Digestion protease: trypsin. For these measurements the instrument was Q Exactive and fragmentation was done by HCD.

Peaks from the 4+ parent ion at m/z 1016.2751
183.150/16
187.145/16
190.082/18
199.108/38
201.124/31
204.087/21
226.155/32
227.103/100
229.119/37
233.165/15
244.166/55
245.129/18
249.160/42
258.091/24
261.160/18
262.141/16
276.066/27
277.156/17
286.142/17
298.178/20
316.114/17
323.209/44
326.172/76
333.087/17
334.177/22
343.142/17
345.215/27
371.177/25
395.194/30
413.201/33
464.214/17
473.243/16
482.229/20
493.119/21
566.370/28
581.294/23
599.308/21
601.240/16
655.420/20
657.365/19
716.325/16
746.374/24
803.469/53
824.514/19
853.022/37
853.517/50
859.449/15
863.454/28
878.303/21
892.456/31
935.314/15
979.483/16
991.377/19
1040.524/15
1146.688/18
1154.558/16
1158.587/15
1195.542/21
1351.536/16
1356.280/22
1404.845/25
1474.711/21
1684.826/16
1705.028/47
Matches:
1) DC(cam)GC(cam)KPC(cam)IC(cam)TVPEVSSVFIFPPKPK(cm)DVLTITLTPK (very low, 20%)
2) DC(cam)GC(cam)KPC(cam)IC(cam)TVPEVSSVFIFPPK(cm)PKDVLTITLTPK (very low, 15%)
Neutral mass: 4061.071 Da
Marked peaks under the best match: 226.16 y(2)-H2O; 244.17 y(2); 276.07 b(2); 333.09 b(3); 345.22 y(3); 493.12 b(4); 853.52 y(15)²⁺; 878.30 b(7); 991.38 b(8); 1351.54 b(11); 1356.28 y(24)²⁺